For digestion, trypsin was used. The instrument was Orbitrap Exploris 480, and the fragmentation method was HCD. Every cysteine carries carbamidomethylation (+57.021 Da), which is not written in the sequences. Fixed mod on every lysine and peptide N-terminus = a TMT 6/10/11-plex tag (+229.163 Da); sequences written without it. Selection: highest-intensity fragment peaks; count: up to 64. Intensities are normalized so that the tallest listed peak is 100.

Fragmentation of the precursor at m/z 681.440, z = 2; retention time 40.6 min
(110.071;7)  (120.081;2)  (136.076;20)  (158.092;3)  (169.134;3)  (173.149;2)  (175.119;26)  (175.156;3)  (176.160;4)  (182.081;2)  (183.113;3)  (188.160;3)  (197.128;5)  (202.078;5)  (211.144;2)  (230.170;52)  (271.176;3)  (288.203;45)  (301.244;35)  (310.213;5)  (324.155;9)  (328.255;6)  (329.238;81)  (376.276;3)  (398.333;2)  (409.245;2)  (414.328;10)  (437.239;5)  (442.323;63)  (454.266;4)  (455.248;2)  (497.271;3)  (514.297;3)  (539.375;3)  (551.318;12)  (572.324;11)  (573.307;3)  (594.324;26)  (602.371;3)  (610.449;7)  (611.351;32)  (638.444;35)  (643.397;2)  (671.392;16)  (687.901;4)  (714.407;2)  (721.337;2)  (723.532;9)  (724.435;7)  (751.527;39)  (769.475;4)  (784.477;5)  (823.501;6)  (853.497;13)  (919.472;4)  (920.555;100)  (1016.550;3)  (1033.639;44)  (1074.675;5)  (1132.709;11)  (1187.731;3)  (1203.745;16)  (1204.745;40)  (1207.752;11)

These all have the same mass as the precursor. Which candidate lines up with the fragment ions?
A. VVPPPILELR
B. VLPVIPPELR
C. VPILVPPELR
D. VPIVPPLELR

(B)

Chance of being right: 99%
Peaks accounted for:
m/z 158.092: y_1-NH3
m/z 169.134: PV-CO internal
m/z 175.119: y_1
m/z 197.128: PV internal
m/z 211.144: LP internal
m/z 230.170: tag ion
m/z 271.176: y_2-NH3
m/z 288.203: y_2
m/z 301.244: a_1
m/z 310.213: LPV internal
m/z 324.155: PPE internal
m/z 329.238: b_1
m/z 414.328: a_2
m/z 437.239: IPPE internal
m/z 442.323: b_2
m/z 497.271: y_4-NH3
m/z 514.297: y_4
m/z 539.375: b_3
m/z 594.324: y_5-NH3
m/z 610.449: a_4
m/z 611.351: y_5
m/z 638.444: b_4
m/z 723.532: a_5
m/z 724.435: y_6
m/z 751.527: b_5
m/z 823.501: y_7
m/z 920.555: y_8
m/z 1033.639: y_9
m/z 1074.675: b_8